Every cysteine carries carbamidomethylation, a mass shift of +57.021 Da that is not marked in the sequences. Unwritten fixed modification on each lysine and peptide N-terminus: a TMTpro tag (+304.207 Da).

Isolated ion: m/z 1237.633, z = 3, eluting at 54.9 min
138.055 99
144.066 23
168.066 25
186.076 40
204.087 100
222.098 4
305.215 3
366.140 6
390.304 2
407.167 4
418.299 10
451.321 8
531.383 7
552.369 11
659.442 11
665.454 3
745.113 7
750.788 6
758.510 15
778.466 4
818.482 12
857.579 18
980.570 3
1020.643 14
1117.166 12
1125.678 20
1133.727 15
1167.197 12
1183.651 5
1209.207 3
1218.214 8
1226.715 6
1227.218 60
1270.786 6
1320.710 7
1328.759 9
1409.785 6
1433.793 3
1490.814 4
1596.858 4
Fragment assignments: 204.087 is HexNAc oxonium, 138.055 is HexNAc fragment oxonium, 1227.218 is Y1^2, 186.076 is HexNAc-H2O oxonium, 168.066 is HexNAc-2H2O oxonium, 144.066 is HexNAc fragment oxonium, 1125.678 is Y0^2, 857.579 is b5, 1133.727 is b7, 758.510 is b4, 1020.643 is b6, 818.482 is Y1^3, 659.442 is b3, 552.369 is y2, 418.299 is b1, 1328.759 is Y2^2, 451.321 is y1, 531.383 is b2, 1409.785 is Y3^2, 1270.786 is b8, 750.788 is Y0^3, 366.140 is HexHexNAc oxonium, 1490.814 is Y4^2, 305.215 is intact tag, 980.570 is y6, 665.454 is y3, 390.304 is a1
First choice: LLQVVYLHSNN[+1460.5288]ITK - 90%
Elemental formula: C147[13C]14H266N26[15N]4O67; Organism: Homo sapiens; Neutral mass: 3709.877 Da; Order not shown by the fragments: S9-N11

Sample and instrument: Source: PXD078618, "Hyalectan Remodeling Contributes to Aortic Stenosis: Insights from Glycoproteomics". Material from Homo sapiens was analysed. Conditions of this sample: material: aortic valve leaflet; extract: guanidine HCl extract, glycopeptide enriched (HILIC-Z); multiplexed groups: control valve, noncalcified and calcified regions of diseased valve, pooled reference. Digestion enzyme: trypsin. Recorded with HCD fragmentation (instrument: Orbitrap Ascend).